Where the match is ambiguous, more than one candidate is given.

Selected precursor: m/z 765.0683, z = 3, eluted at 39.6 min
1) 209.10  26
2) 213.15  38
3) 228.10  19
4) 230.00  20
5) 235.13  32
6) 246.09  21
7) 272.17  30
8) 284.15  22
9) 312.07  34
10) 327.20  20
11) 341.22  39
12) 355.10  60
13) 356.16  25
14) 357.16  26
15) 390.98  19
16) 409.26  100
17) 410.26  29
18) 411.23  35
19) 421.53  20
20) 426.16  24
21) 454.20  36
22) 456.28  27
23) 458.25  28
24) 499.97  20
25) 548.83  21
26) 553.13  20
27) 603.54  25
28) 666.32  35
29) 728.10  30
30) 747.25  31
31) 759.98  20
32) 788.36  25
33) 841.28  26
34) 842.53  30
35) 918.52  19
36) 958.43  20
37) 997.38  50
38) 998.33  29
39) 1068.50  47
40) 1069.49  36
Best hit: KTIDFNGQALHAGVLGFDHPR (prob. 99%)
Modifications: none | Formula: C103H157N31O29 | Matched intensity: 44% | Bond coverage: 9 of 20 | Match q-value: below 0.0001 | Species: Bacillus subtilis | Order not shown by the fragments: K1-D4, F5-N6, G7-L10, G13-V14, G16-D18, P20-R21
Assignments:
y2: 272.17
y3: 409.26
y6: 728.10
y7: 841.28
y9: 997.38
y10: 1068.50
y10^3: 357.16
y11^2: 603.54
y15^2: 788.36
y17^2: 918.52
b4: 458.25
b9-NH3: 958.43
b2 or b4^2: 230.00
y3 iso1: 410.26
y9 iso1: 998.33
y10 iso1: 1069.49

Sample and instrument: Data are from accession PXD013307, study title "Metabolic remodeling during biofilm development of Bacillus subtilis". The origin of the sample is Bacillus subtilis subsp. subtilis NCIB 3610 = ATCC 6051 = DSM 10. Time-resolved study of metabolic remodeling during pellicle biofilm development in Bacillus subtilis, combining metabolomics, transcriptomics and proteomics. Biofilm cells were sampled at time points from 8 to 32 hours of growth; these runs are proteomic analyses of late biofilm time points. Sample conditions: strain: NCIB 3610; material: pellicle biofilm cells; time: 28 h. Protein cleavage by trypsin. Fragmented by HCD. Fragment m/z values are accurate only to about 0.5.